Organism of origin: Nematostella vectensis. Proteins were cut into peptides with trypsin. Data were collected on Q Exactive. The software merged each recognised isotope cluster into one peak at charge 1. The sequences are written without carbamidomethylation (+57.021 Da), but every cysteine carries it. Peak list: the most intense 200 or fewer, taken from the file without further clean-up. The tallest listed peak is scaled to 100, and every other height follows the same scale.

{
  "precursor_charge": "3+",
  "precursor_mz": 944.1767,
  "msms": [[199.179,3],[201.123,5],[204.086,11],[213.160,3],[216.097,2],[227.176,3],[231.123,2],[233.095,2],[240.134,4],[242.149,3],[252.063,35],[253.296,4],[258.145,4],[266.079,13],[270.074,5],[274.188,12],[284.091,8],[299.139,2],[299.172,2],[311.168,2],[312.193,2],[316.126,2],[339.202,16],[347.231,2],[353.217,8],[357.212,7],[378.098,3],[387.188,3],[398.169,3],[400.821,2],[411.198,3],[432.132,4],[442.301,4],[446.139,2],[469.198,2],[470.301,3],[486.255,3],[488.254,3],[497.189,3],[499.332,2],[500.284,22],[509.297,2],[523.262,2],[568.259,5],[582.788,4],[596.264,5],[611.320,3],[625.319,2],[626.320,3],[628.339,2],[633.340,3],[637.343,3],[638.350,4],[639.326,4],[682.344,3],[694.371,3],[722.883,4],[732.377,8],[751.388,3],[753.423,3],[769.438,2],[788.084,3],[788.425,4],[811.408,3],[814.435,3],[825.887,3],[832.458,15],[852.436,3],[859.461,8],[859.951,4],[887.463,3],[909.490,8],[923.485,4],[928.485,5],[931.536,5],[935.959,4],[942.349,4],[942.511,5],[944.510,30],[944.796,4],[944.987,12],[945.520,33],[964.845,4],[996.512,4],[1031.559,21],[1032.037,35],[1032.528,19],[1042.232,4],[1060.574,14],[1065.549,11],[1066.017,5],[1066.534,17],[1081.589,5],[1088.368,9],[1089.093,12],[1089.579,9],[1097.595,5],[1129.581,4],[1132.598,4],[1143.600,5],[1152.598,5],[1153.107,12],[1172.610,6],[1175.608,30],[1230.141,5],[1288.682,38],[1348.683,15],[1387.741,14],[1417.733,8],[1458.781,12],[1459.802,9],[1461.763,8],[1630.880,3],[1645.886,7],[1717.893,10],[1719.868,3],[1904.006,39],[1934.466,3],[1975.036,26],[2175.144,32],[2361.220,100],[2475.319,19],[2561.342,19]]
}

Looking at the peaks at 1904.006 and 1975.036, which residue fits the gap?
Observed 71.030, residue mass 71.037, matched to alanine (A).

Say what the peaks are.
y7 at 832.458, y8 +V at 931.536, y9 +E at 1060.574, y10 +D at 1175.608, y11 +L at 1288.682, y12 +V at 1387.741, y12^2 at 694.371, y13 +A at 1458.781, y15 +TA at 1630.880, y16 +S at 1717.893, y16^2 at 859.461, y18 +SV at 1904.006, y19 +A at 1975.036, y20^2 +S at 1031.559, y21 +L at 2175.144, y22^2 +E at 1152.598, y23 +G at 2361.220, y25 +SL at 2561.342, b4 at 357.212, b5 +L at 470.301, b8 +GEL at 769.438, y7-H2O at 814.435, y22-H2O^2 at 1143.600, y23-NH3^2 at 1172.610, b4-H2O at 339.202, b6-H2O at 509.297, b7-H2O at 638.350, b10-H2O at 909.490, a5 at 442.301, internal-LS at 201.123, internal-VL at 213.160, internal-SQ at 216.097, internal-GLS-H2O at 240.134, internal-AAV at 242.149, internal-GLS at 258.145, internal-SLGE at 387.188

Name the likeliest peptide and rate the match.
#1 VGLSLGELSASVSTAAVLDEVSSQNLKR | almost certain

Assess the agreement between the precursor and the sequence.
The expected m/z is 944.1767, making the error 0.0 ppm.

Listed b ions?
b4, b5 and b8.

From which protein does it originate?
PX domain-containing protein (NEMVEDRAFT_v1g247042, A7SS20), residues 258 to 285; the same sequence is also encoded elsewhere (other genes: 1).